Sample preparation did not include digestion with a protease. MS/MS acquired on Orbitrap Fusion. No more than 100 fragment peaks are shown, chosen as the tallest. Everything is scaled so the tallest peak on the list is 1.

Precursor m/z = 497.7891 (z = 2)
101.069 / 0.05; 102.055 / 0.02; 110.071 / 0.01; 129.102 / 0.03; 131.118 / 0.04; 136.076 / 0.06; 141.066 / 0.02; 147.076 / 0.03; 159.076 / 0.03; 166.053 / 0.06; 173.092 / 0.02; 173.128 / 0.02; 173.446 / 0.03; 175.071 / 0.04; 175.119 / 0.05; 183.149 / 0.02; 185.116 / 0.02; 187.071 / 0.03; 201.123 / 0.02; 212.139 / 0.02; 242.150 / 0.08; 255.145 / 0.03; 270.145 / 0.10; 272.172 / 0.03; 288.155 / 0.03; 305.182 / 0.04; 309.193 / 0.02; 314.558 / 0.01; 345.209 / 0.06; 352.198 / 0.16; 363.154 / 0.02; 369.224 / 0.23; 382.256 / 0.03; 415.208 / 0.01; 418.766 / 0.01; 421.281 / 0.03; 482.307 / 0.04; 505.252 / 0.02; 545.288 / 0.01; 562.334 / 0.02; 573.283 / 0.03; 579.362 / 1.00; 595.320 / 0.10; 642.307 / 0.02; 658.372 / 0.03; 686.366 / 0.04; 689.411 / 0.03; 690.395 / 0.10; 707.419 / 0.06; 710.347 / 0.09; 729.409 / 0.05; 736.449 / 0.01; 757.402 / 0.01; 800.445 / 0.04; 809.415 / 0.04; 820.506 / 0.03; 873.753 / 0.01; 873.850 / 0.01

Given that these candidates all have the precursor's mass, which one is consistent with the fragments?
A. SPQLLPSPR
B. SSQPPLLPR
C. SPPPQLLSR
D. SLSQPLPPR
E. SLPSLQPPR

D, that is, SLSQPLPPR. Count the b and y ions that match: 2 for A, 4 for B, 1 for C, 8 for D and 4 for E.

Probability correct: 0.99
Ion assignments:
579.36  y5
369.22  y3
352.20  y3-NH3
690.40  y6-NH3
270.15  b3-H2O
707.42  y6
175.12  y1
101.07  Q immonium
482.31  y4
272.17  y2
255.15  y2-NH3
288.16  b3
562.33  y5-NH3
173.13  a2
201.12  b2